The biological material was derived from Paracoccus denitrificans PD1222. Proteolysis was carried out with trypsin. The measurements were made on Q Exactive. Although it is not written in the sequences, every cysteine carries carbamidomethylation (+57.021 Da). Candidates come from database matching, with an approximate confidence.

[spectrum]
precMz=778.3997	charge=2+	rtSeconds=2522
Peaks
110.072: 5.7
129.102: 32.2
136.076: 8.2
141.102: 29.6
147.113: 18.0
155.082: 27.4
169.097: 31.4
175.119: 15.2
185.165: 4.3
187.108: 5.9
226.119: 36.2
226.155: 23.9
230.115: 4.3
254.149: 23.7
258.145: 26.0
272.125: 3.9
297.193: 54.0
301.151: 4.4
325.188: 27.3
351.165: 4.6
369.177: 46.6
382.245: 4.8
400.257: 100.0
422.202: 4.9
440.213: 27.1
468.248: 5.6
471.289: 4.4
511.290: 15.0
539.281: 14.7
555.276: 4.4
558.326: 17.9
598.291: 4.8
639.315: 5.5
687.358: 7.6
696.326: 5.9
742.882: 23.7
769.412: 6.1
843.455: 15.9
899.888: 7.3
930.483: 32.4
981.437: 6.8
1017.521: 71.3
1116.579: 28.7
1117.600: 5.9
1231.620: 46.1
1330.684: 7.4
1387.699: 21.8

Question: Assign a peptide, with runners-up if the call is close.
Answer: APGVDVSSGVESAPGVK
Conf.: 0.99
Other candidates: none

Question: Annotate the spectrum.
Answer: {"y1-H2O": 129.102, "a2": 141.102, "y1": 147.113, "internal PG": 155.082, "b2": 169.097, "internal VS": 187.108, "b3": 226.119, "internal PGV": 254.149, "internal GVD": 272.125, "a4": 297.193, "b4": 325.188, "internal PGVD": 369.177, "y4-H2O": 382.245, "y4": 400.257, "b5-H2O": 422.202, "b5": 440.213, "internal PGVDV": 468.248, "y5": 471.289, "a6": 511.290, "b6": 539.281, "internal PGVDVS": 555.276, "y6": 558.326, "y7": 687.358, "y16++": 742.882, "y8-NH3": 769.412, "y9": 843.455, "y10": 930.483, "y11": 1017.521, "y12": 1116.579, "y13": 1231.620, "y14": 1330.684, "y15": 1387.699}

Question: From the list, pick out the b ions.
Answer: b2, b3, b4, b5 and b6.

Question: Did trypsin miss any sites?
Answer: None present.